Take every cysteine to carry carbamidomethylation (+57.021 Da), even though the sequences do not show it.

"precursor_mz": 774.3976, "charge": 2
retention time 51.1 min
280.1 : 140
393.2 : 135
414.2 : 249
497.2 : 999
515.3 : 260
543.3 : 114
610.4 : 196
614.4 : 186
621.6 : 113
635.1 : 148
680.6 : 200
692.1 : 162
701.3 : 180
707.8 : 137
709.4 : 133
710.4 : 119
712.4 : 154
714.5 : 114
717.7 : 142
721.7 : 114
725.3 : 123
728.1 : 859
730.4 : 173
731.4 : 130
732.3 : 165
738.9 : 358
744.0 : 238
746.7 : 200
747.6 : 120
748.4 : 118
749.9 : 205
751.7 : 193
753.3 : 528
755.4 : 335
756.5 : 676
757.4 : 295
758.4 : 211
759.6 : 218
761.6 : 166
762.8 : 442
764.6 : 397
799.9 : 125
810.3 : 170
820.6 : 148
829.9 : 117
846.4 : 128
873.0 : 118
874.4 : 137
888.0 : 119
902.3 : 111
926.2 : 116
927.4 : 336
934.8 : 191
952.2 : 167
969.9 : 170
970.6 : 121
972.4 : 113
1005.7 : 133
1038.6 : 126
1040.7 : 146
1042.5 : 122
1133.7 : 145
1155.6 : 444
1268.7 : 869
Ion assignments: y2 +NF 280.1; y3 +I 393.2; y7 820.6; y10 +QAN 1133.7; b5 543.3; b6 +A 614.4; b9 +NAQ 927.4; b10 +D 1042.5; b11 +I 1155.6; b12 +I 1268.7; a5 515.3
Proposed peptide: GLPFQANAQDIINF (confidence 99%)
PTMs: none; Precursor error: +1.7 ppm; Matched intensity: 20%; Backbone bonds with an ion: 8 of 13; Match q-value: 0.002; From protein: G-rich sequence factor 1 (GRSF1, Q12849); Organism: Homo sapiens; Precursor neutral mass: 1546.781 Da; Peptide ends: one end was not made by the enzyme

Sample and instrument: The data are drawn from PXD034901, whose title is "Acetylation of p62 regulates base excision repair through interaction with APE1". The sample was sourced from Homo sapiens. Recorded for this sample: material: cells; genotype: Flag-p62 K264Q (acetylation-mimic) expression; treatment: pull-down bait Flag-p62-K264Q; extract: Flag-M2 affinity purification. Proteins were cut into peptides with trypsin. Fragmentation: CID; instrument: LTQ Orbitrap Elite. Fragment masses are of low resolution, good to about 0.5 m/z.